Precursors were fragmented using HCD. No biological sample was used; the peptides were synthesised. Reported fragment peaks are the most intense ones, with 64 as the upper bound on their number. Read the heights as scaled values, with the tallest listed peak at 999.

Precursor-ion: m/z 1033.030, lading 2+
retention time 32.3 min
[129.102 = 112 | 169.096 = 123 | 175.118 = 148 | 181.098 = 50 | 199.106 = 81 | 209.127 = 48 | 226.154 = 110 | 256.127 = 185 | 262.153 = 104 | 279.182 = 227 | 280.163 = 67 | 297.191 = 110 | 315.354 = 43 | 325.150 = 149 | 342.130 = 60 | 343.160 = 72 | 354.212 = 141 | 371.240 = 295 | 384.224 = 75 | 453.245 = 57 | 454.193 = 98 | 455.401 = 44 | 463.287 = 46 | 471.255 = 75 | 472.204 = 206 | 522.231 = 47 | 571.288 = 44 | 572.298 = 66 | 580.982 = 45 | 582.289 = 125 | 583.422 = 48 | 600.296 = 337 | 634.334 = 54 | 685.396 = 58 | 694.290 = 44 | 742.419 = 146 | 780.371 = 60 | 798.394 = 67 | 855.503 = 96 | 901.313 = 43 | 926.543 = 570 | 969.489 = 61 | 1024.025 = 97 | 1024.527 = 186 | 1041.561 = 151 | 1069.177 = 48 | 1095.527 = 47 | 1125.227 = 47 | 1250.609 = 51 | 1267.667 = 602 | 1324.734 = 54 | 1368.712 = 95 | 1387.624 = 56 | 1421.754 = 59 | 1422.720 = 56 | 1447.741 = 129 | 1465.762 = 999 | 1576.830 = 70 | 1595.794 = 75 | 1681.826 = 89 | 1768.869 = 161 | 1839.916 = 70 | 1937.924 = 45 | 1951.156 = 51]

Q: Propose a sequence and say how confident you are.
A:
1. KPASSEPTPEDALGGSAVPVR | almost certain

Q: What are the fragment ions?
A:
- internal-PA, 169.096
- y1, 175.118
- internal-PT-H2O, 181.098
- internal-PT, 199.106
- b2-NH3, 209.127
- b2, 226.154
- internal-PAS, 256.127
- b3-H2O, 279.182
- b3-NH3, 280.163
- b3, 297.191
- internal-PED, 342.130
- internal-PASS, 343.160
- y3-NH3, 354.212
- y3, 371.240
- b4, 384.224
- b5-H2O, 453.245
- b5, 471.255
- internal-PASSE, 472.204
- b6-H2O, 582.289
- b6, 600.296
- y13++, 634.334
- y7, 685.396
- y8, 742.419
- b8, 798.394
- y9, 855.503
- y10, 926.543
- precursor-H2O++, 1024.025
- precursor-NH3++, 1024.527
- y11, 1041.561
- y13, 1267.667
- y14, 1368.712
- y15-H2O, 1447.741
- y15, 1465.762
- y17, 1681.826
- y18, 1768.869
- y19, 1839.916

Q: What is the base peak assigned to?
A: The ion observed at m/z 1465.762 is y15. It represents the last 15 residues (PTPEDALGGSAVPVR), charge 1+.

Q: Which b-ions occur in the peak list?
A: b2, b3, b4, b5, b6 and b8.

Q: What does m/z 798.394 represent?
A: Peak at m/z 798.394, assigned b8: the first 8 residues (KPASSEPT), charge 1+.

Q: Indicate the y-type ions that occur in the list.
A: y1, y3, y7, y8, y9, y10, y11, y13, y14, y15, y17, y18 and y19.